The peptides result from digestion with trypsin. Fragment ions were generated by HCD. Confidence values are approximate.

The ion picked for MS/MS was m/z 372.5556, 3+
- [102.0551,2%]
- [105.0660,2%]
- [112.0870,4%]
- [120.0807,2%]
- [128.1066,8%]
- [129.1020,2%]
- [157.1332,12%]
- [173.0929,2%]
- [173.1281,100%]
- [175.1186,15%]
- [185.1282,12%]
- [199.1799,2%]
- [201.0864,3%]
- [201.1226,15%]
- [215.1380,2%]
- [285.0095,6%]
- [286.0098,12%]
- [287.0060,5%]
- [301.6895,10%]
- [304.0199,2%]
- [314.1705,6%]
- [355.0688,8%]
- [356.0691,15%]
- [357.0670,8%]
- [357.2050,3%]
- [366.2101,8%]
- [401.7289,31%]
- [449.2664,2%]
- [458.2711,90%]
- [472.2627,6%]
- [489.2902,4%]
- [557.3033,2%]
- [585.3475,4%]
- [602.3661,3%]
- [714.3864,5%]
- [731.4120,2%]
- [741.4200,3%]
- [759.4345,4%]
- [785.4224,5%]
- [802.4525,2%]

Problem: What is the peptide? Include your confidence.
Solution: SILAELTGRR
Estimated probability: 0.99
Lower-ranked matches: none found

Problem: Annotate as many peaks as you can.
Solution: y1+ (175.1186), y4+ (489.2902), y5+ (602.3661), y5++ (301.6895), y6+ (731.4120), y6++ (366.2101), y7+ (802.4525), y7++ (401.7289), y8++ (458.2711), b2+ (201.1226), y4-NH3+ (472.2627), y5-NH3+ (585.3475), y6-NH3+ (714.3864), y6-H2O++ (357.2050), y7-NH3+ (785.4224), y8-H2O++ (449.2664), a2+ (173.1281), internal LA-CO (157.1332), internal AE-CO (173.0929), internal LA (185.1282), internal AE (201.0864), internal LT (215.1380), internal LAE (314.1705), imm E (102.0551), imm R-NH3 (112.0870)

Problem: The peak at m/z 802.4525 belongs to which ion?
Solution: The peak at m/z 802.4525 is the ion y7+, which here means the last 7 residues (AELTGRR), charge 1+.

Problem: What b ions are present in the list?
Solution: b2.